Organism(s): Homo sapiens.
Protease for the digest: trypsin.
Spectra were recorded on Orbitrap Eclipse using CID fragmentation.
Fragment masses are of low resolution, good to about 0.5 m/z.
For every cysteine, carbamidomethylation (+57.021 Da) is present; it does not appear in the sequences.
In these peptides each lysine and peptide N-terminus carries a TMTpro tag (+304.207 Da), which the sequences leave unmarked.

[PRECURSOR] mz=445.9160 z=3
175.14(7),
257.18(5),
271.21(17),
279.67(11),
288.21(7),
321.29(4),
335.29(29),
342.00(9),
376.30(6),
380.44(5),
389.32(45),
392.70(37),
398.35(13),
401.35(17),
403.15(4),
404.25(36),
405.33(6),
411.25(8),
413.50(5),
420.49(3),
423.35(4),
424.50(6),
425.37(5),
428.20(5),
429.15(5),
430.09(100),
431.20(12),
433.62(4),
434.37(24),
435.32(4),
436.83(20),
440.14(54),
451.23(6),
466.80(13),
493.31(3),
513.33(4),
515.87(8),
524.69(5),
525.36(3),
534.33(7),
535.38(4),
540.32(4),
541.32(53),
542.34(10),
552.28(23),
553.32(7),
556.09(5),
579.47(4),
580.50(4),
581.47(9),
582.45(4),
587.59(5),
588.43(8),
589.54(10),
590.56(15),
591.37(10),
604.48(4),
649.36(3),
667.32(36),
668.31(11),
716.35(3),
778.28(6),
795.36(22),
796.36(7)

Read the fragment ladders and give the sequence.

Precursor m/z 445.9160 at 3+ works out to 1334.726 Da neutral mass.

Here is the y series, read from the C-terminus and starting from water plus a proton (19.018):
y1 175.14: +156.12 = R
y2 288.21: +113.07 = L/I
y3 451.23: +163.02 = Y
y4 552.28: +101.05 = T
y5 667.32: +115.04 = D
y6 795.36: +128.04 = Q
Last y -> MH+ (whole peptide): 540.37 = tentatively H + V, after taking off the terminal +304.21, order unknown

The b series is read from the N-terminus and starts from a proton (1.007):
b1 404.25: +403.24 = V with the terminal +304.21
b2 541.32: +137.07 = H

Peptide: VHQDTYIR | calculated mass: 1334.727 Da. The steps do not tell L from I, so the letters chosen there are not shown by the ladders.

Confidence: confident, 99%
Labelled peaks: 175.14 [y1]; 288.21 [y2]; 451.23 [y3]; 552.28 [y4]; 667.32 [y5]; 795.36 [y6]; 398.35 [y6^2]; 466.80 [y7^2]; 404.25 [b1]; 541.32 [b2]; 335.29 [b3^2]; 392.70 [b4^2]; 581.47 [b7^2]; 389.32 [y6-18^2]; 434.37 [b5-18^2]; 515.87 [b6-18^2]; 376.30 [a1]; 513.33 [a2]; 271.21 [b2^2 or y2-17]; 440.14 [p-18^3]; 405.33 [b1 M+1]; 542.34 [b2 M+1]; 553.32 [y4 M+1]; 668.31 [y5 M+1]; 796.36 [y6 M+1]